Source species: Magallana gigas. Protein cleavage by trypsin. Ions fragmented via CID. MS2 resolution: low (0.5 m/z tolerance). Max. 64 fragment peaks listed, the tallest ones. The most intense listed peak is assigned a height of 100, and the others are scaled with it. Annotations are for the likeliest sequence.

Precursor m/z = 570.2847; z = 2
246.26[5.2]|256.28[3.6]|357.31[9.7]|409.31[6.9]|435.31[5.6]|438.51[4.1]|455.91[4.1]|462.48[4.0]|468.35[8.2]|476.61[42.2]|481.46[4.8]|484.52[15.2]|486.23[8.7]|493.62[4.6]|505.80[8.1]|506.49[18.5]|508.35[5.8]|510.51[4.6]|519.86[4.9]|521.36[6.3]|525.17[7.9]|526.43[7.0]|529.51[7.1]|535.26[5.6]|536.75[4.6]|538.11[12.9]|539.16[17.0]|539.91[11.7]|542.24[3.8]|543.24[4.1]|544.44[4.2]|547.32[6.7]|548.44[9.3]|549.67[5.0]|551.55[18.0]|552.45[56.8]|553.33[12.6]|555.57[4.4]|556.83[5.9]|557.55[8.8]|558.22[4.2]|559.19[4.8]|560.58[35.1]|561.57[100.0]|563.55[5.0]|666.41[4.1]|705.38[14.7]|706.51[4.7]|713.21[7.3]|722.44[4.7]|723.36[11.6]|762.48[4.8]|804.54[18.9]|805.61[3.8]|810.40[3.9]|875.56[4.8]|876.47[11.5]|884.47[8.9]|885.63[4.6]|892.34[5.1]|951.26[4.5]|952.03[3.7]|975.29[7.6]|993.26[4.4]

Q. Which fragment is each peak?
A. y2 246.26 | y3 409.31 | y10^2+ 505.80 | y4 508.35 | b6-H2O 543.24 | prec-H2O^2+ 561.57 | y6 666.41 | y7-H2O 705.38 | y7 723.36 | y8 810.40 | b9-H2O 876.47

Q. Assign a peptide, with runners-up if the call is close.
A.
1. EAESGSAVYVK | 98%

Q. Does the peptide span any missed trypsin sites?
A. None were missed.

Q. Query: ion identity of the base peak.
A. m/z 561.57, ion prec-H2O^2+, the whole peptide after loss of water.